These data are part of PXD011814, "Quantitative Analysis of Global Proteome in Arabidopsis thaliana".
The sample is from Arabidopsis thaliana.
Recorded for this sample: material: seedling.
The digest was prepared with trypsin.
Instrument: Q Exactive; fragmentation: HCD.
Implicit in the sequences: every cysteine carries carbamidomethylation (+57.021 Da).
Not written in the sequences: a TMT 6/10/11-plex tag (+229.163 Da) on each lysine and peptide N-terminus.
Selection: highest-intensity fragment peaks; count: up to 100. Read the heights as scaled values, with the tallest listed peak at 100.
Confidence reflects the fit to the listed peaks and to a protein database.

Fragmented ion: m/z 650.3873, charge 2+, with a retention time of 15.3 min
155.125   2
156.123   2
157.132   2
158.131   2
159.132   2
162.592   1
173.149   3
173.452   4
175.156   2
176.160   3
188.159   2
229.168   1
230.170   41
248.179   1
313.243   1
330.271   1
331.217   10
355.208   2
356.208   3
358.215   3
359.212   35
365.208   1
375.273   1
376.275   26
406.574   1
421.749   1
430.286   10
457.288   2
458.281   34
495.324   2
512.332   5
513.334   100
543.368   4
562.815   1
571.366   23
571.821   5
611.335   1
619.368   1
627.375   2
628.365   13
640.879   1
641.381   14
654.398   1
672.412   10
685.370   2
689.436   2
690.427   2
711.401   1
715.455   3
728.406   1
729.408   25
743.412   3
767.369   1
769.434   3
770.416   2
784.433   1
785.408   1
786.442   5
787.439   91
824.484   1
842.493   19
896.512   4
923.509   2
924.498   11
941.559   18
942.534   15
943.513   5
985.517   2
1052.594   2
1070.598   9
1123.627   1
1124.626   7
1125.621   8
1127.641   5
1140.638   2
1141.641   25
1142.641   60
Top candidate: EVITDHK
Assignment confidence: confident
Elemental formula: C52[13C]8H100N12[15N]2O17 | Precursor error: +0.0 ppm | Intensity explained: 69% | Backbone bonds with an ion: 6 of 6 | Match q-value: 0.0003
Annotation: 513.334 = y2; 787.439 = b5; 230.170 = cleaved tag; 359.212 = b1; 458.281 = b2; 376.275 = y1; 729.408 = y4; 571.366 = b3; 842.493 = y5; 941.559 = y6; 641.381 = precursor-H2O^2; 628.365 = y3; 924.498 = b6; 672.412 = b4; 430.286 = a2; 331.217 = a1; 543.368 = a3; 769.434 = b5-H2O; 495.324 = y2-H2O; 654.398 = b4-H2O; 365.208 = y4^2; 711.401 = y4-H2O; 421.749 = y5^2; 611.335 = y3-NH3; 824.484 = y5-H2O